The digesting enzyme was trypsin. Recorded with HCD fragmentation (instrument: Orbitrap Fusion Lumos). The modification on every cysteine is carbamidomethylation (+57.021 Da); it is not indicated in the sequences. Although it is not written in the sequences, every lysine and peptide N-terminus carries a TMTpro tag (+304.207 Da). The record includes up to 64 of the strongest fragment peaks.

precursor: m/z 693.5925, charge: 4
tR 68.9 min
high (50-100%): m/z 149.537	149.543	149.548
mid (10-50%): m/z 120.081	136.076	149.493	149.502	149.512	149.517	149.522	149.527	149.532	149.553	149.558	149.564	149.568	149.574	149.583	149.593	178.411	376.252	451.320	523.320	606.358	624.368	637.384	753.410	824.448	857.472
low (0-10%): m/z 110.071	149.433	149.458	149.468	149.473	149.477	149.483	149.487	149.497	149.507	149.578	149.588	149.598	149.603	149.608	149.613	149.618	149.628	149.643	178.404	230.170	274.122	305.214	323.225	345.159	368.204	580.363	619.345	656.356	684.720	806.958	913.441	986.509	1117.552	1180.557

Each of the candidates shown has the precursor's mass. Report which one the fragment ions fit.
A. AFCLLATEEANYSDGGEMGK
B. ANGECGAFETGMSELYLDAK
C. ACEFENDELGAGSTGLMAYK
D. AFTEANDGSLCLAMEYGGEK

Option D, AFTEANDGSLCLAMEYGGEK. Matched b and y ions stand at 3 for A, 3 for B, 2 for C and 11 for D.

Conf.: near certain
Peaks accounted for: Imm-F at 120.081, Imm-Y at 136.076, whole tag at 305.214, internal-CLA at 345.159, b1 at 376.252, y1 at 451.320, b2 at 523.320, y2 at 580.363, b3-H2O at 606.358, b3 at 624.368, y3 at 637.384, b4 at 753.410, b5 at 824.448, y5 at 857.472, y6 at 986.509, y7 at 1117.552